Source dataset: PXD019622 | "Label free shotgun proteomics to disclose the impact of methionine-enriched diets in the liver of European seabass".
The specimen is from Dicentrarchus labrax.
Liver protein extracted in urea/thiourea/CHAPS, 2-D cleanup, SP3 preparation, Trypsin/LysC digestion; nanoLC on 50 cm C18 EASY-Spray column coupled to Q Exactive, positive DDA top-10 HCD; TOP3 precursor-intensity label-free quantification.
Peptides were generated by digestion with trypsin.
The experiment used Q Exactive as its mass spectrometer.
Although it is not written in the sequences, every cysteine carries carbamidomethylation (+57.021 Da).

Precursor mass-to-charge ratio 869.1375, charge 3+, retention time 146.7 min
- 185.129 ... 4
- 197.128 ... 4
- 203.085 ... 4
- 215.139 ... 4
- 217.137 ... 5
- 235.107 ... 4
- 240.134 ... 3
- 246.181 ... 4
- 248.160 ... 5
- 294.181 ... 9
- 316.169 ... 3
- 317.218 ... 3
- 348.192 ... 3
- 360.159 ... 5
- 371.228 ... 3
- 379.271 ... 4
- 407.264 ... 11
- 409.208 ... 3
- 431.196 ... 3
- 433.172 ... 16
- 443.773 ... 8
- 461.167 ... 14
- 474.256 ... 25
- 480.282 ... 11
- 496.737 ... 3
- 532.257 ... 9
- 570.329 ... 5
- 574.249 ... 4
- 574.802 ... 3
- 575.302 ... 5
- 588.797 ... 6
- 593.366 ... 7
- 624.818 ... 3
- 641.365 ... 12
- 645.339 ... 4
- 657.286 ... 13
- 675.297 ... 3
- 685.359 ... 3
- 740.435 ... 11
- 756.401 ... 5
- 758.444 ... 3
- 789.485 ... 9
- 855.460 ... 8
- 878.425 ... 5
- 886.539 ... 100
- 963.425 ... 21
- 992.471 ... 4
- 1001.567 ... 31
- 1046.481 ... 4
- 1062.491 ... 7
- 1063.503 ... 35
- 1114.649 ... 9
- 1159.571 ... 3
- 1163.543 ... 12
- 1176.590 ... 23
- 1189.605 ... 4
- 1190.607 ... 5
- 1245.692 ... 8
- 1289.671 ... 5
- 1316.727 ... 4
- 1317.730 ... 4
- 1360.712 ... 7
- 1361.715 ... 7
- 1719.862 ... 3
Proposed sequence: KELAGSFENAILAM[+15.9949]LDPPVIYAVK
Estimated confidence: 90%
Chemical formula: C120H193N27O35S
Monoisotopic mass: 2604.3873 Da
Precursor error: +1.3 ppm
Backbone bonds with an ion: 9 of 23
Order taken from the database: K1-L3, A4-M14, P18-V19, V23-K24
Interpreted peaks:
- 185.129 ... 4 "none"
- 197.128 ... 4 "none"
- 203.085 ... 4 "none"
- 215.139 ... 4 "none"
- 217.137 ... 5 "none"
- 235.107 ... 4 "none"
- 240.134 ... 3 "b_2-H2O"
- 246.181 ... 4 "y_2"
- 248.160 ... 5 "none"
- 294.181 ... 9 "int PPV"
- 316.169 ... 3 "none"
- 317.218 ... 3 "y_3"
- 348.192 ... 3 "int IYA"
- 360.159 ... 5 "none"
- 371.228 ... 3 "b_3"
- 379.271 ... 4 "none"
- 407.264 ... 11 "int PPVI"
- 409.208 ... 3 "int DPPV"
- 431.196 ... 3 "none"
- 433.172 ... 16 "none"
- 443.773 ... 8 "y_8++"
- 461.167 ... 14 "none"
- 474.256 ... 25 "none"
- 480.282 ... 11 "y_4"
- 496.737 ... 3 "none"
- 532.257 ... 9 "none"
- 570.329 ... 5 "int PPVIY"
- 574.249 ... 4 "none"
- 574.802 ... 3 "none"
- 575.302 ... 5 "none"
- 588.797 ... 6 "none"
- 593.366 ... 7 "y_5"
- 624.818 ... 3 "none"
- 641.365 ... 12 "int PPVIYA"
- 645.339 ... 4 "none"
- 657.286 ... 13 "none"
- 675.297 ... 3 "none"
- 685.359 ... 3 "none"
- 740.435 ... 11 "none"
- 756.401 ... 5 "none"
- 758.444 ... 3 "none"
- 789.485 ... 9 "y_7"
- 855.460 ... 8 "none"
- 878.425 ... 5 "none"
- 886.539 ... 100 "y_8"
- 963.425 ... 21 "none"
- 992.471 ... 4 "none"
- 1001.567 ... 31 "y_9"
- 1046.481 ... 4 "none"
- 1062.491 ... 7 "none"
- 1063.503 ... 35 "none"
- 1114.649 ... 9 "y_10"
- 1159.571 ... 3 "none"
- 1163.543 ... 12 "none"
- 1176.590 ... 23 "none"
- 1189.605 ... 4 "none"
- 1190.607 ... 5 "none"
- 1245.692 ... 8 "none"
- 1289.671 ... 5 "none"
- 1316.727 ... 4 "none"
- 1317.730 ... 4 "none"
- 1360.712 ... 7 "none"
- 1361.715 ... 7 "none"
- 1719.862 ... 3 "b_16"